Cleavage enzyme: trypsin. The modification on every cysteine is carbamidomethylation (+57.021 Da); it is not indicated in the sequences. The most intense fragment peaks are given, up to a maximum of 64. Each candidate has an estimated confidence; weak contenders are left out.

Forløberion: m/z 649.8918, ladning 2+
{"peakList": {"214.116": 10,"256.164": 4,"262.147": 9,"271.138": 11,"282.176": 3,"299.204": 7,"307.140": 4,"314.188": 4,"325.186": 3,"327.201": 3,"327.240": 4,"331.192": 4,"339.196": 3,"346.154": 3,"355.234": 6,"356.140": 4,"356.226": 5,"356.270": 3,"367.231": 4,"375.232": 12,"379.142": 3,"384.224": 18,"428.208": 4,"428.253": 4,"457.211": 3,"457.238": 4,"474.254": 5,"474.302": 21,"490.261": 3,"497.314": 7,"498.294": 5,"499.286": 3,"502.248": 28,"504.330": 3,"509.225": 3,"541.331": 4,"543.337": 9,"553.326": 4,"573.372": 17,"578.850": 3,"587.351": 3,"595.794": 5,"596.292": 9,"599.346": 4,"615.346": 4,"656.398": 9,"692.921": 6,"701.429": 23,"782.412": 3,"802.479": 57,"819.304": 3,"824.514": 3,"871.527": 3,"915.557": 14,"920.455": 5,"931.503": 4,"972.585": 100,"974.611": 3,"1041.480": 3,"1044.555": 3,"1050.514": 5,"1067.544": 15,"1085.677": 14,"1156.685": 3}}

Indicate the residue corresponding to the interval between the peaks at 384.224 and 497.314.
With a residue mass of 113.084, leucine or isoleucine (L/I) matches the gap of 113.090.

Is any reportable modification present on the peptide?
No.

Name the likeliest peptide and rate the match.
AAAIGITQVVISR
Probability correct: 99%
Runners-up: none close

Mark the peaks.
214.116 b3, 256.164 internal AAI, 262.147 y2, 327.201 b4, 355.234 internal AIGI, 356.226 a5, 375.232 y3, 384.224 b5, 428.253 internal TQVV, 474.302 y4, 497.314 b6, 543.337 y10^2+, 573.372 y5, 578.850 y11^2+, 701.429 y6, 802.479 y7, 915.557 y8, 972.585 y9, 1085.677 y10, 1156.685 y11

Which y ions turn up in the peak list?
y2, y3, y4, y5, y6, y7, y8, y9, y10 and y11.